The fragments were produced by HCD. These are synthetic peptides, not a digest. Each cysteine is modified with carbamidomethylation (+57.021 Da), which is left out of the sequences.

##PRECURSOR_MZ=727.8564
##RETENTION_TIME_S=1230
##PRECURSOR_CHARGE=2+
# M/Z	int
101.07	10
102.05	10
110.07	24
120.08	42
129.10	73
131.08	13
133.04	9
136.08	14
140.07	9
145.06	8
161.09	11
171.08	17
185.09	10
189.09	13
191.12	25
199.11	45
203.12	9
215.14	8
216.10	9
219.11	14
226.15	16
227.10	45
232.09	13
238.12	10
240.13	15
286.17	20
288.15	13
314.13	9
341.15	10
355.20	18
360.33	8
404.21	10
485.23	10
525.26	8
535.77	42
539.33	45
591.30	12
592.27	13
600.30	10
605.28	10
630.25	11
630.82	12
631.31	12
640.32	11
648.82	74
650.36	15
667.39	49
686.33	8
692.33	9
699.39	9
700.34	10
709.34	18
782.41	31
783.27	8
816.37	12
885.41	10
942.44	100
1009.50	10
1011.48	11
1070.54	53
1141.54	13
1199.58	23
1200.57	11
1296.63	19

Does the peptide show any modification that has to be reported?
Modifications to report: none.

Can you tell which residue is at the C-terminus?
Leucine or isoleucine, symbol L/I.

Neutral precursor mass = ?
Mass (neutral) 1453.698 Da, computed as (m/z − 1.00728) × 2.

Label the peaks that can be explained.
286.17: y3+
539.33: y5+
667.39: y6+
782.41: y7+
942.44: y8+
1070.54: y9+
535.77: y9++
1199.58: y10+
600.30: y10++
1296.63: y11+
648.82: y11++
692.33: y12++
650.36: y6-NH3+
591.30: y10-H2O++
640.32: y11-NH3++
238.12: b3-H2O+
131.08: a2+
185.09: int. SP
199.11: int. PE-CO
227.10: int. PE
314.13: int. SPE
341.15: int. DQP
355.20: int. PEK
630.25: int. PEKCD
101.07: imm Q
102.05: imm E
133.04: imm C(cam)

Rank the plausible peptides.
ASPEKCDQPRPGL (0.99)

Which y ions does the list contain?
y3, y5, y6, y7, y8, y9, y10, y11 and y12.

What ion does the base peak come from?
You are looking at y8+ at m/z 942.44, which corresponds to the last 8 residues (CDQPRPGL), charge 1+.